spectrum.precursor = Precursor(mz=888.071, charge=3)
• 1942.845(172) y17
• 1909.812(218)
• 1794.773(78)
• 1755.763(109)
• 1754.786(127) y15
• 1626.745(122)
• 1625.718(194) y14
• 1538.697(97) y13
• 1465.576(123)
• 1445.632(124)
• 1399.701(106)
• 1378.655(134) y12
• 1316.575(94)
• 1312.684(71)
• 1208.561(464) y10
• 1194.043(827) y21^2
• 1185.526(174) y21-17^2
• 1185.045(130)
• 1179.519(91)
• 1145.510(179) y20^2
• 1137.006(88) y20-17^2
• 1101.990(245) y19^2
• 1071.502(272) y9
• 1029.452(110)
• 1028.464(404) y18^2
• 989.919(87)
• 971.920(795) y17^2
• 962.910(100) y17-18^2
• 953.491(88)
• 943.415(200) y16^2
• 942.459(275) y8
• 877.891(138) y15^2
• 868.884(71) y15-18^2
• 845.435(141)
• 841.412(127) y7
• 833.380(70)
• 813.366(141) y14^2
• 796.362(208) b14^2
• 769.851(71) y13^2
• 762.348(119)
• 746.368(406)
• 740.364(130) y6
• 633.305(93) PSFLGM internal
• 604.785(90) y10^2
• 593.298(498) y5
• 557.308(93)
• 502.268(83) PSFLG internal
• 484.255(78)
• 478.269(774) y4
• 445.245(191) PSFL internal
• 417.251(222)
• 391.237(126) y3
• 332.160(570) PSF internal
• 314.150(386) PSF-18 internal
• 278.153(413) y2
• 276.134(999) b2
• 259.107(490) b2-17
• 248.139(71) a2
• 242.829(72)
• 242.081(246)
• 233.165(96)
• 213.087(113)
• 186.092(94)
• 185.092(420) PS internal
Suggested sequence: FQPSFLGMESC(cam)GIHETTFN(deam)SIMK [99%]
Modifications: carbamidomethylation on C11 and deamidation on N19
Elemental formula: C117H176N28O37S3
Calculated monoisotopic mass: 2661.1913 Da
Measured neutral mass: 2661.191 Da

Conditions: The sample analysed here came from Homo sapiens. Fragmentation = HCD.